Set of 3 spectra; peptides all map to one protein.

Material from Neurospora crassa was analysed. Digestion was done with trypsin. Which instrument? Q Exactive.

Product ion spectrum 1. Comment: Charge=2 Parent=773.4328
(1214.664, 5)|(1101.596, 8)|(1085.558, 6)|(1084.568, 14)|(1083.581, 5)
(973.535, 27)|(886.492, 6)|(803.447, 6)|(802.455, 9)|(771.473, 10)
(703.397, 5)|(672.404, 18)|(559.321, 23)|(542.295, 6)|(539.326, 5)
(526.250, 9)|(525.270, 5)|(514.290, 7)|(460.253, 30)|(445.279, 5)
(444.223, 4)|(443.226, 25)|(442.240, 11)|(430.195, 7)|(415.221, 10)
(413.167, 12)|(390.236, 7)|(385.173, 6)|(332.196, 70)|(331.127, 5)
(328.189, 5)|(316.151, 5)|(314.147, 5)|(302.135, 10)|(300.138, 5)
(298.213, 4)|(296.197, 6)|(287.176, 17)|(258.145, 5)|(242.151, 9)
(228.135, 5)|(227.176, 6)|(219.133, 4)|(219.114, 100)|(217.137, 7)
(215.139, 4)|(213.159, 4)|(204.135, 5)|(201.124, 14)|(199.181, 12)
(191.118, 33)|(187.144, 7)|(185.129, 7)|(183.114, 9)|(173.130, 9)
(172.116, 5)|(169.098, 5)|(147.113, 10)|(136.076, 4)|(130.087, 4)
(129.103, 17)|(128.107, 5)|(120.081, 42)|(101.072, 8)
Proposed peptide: FALLQSDVLVQGQK - high
Annotation:
y1 147.113
y4 460.253
y5 559.321
y6 672.404
y7 771.473
y8 886.492
y9 973.535
y10 1101.596
b2 219.114
b3 332.196
b4 445.279
b11 1214.664
y1-H2O 129.103
y1-NH3 130.087
y2-NH3 258.145
y4-H2O 442.240
y4-NH3 443.226
y5-NH3 542.295
y10-H2O 1083.581
y10-NH3 1084.568
a2 191.118
AL internal 185.129
LL-CO internal 199.181
VL internal 213.159
LL internal 227.176
VQ internal 228.135
LQ internal 242.151
ALL internal 298.213
SDV internal 302.135
QGQ internal 314.147
DVL internal 328.189
QSD internal 331.127
SDVL internal 415.221
QSDV internal 430.195
immonium Q 101.072
immonium F 120.081

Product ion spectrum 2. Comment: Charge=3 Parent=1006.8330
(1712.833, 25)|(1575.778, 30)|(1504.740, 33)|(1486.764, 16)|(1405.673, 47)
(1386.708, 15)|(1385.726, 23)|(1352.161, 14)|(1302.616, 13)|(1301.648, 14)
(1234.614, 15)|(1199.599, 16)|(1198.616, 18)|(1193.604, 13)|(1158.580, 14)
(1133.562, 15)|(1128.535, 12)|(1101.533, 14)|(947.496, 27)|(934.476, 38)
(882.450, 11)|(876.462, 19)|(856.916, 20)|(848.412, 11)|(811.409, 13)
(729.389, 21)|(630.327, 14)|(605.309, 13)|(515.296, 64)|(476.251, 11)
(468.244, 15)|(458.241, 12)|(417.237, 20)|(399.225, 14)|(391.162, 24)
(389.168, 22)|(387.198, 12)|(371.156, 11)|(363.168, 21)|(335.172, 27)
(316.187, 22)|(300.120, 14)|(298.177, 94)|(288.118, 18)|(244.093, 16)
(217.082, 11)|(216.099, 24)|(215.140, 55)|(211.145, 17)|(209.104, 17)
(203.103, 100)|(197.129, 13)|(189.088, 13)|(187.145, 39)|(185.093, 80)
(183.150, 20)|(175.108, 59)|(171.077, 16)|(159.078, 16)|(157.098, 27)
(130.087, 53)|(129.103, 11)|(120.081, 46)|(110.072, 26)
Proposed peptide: TTITSEAINEFVHAVGNTGEAFVDRPDK - high
Annotation:
y4 515.296
y5 630.327
y6 729.389
y7 876.462
y8 947.496
y10 1133.562
y11 1234.614
y13 1405.673
y14 1504.740
y15 1575.778
y16 1712.833
y16 2+ 856.916
y20 2+ 1101.533
y22 2+ 1193.604
y24 2+ 1301.648
y25 2+ 1352.161
b2 203.103
b3 316.187
b4 417.237
y1-H2O 129.103
y1-NH3 130.087
y16-NH3 2+ 848.412
b2-H2O 185.093
b3-H2O 298.177
b4-H2O 399.225
b18-H2O 2+ 934.476
a2 175.108
VG internal 157.098
TG internal 159.078
TS-H2O internal 171.077
TI-CO internal 187.145
TS internal 189.088
TI-H2O internal 197.129
HA internal 209.104
TI internal 215.140
NT internal 216.099
SE internal 217.082
NE internal 244.093
SEA internal 288.118
TSEA internal 389.168
NEF internal 391.162
immonium H 110.072
immonium F 120.081

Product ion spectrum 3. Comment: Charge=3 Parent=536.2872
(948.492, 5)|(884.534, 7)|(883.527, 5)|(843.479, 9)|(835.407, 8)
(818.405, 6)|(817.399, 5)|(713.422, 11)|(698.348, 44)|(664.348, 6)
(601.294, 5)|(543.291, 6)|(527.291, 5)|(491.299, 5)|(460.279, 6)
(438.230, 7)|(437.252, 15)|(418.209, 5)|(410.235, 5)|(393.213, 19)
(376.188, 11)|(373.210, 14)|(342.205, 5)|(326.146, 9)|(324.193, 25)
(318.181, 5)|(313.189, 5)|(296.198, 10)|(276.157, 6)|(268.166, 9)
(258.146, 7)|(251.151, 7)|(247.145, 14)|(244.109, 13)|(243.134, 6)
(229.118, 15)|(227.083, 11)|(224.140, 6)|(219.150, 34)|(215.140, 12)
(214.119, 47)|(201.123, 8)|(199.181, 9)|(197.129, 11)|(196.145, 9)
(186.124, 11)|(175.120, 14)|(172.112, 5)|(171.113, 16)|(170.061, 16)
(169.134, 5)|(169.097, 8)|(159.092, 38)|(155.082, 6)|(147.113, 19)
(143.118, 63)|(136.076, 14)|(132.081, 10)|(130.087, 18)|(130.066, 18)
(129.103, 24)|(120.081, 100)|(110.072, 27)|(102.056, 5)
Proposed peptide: GLFVEILHPNNPEK - fairly high
Annotation:
y1 147.113
y2 276.157
y3 373.210
y5 601.294
y6 698.348
y7 835.407
y7 2+ 418.209
y8 948.492
b2 171.113
b3 318.181
y1-H2O 129.103
y1-NH3 130.087
y2-H2O 258.146
y2-NH3 2+ 130.066
y7-H2O 817.399
a2 143.118
VE-CO internal 201.123
EI-CO internal 215.140
FV-CO internal 219.150
VE internal 229.118
EI internal 243.134
FV internal 247.145
LH internal 251.151
VEI-H2O internal 324.193
PNN internal 326.146
VEI internal 342.205
FVE internal 376.188
immonium E 102.056
immonium H 110.072
immonium F 120.081

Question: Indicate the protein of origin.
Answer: Fatty acid synthase subunit beta (cel-2, V5IMJ4).